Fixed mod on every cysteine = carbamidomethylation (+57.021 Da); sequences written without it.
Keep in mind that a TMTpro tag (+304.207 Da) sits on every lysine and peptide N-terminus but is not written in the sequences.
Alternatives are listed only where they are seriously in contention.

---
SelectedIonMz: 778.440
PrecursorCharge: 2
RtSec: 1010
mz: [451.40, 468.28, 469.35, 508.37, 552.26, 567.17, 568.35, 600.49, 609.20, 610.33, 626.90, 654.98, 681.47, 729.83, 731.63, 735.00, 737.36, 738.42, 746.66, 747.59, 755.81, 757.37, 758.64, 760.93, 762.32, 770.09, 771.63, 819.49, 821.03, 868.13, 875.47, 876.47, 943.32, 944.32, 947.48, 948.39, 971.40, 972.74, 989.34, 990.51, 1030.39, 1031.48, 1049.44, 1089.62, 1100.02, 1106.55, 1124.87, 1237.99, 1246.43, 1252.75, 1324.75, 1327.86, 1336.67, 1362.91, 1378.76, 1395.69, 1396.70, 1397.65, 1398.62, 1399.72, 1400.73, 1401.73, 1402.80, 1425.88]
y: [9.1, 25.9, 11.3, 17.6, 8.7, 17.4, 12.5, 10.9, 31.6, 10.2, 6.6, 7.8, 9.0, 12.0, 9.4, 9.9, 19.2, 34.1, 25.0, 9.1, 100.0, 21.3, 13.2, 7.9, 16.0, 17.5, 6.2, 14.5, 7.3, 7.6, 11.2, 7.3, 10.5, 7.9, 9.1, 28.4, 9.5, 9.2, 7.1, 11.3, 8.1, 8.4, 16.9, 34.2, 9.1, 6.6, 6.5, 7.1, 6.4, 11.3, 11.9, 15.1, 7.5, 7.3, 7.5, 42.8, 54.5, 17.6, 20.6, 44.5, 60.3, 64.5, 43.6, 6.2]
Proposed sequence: YVS(fo)HGATGK
How sure: 40%
Measured neutral mass: 1554.865 Da
Explained peaks:
- 609.20: y(3)
- 468.28: b(1)
- 737.36: y(5)
- 508.37: y(2)
- 567.17: b(2)
- 819.49: b(4)
- 610.33: y(3) M+1
- 971.40: y(7)-H2O
- 947.48: b(6)
- 451.40: y(1)
- 1030.39: b(7)-H2O
- 989.34: y(7)

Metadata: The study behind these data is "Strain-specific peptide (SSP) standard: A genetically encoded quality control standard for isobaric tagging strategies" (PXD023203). The sample is from Mus musculus. Experimental condition: material: liver; mixed channels: liver from 8 mouse strains (129S1/SvImJ, A/J, C57BL/6J, CAST/EiJ, NOD/ShiLtJ, NZO/HlLtJ, PWK/PhJ, WSB/EiJ). The digestion used trypsin. Peptides were fragmented with CID and the spectra were recorded on Orbitrap Eclipse. MS2 resolution: low (0.5 m/z tolerance).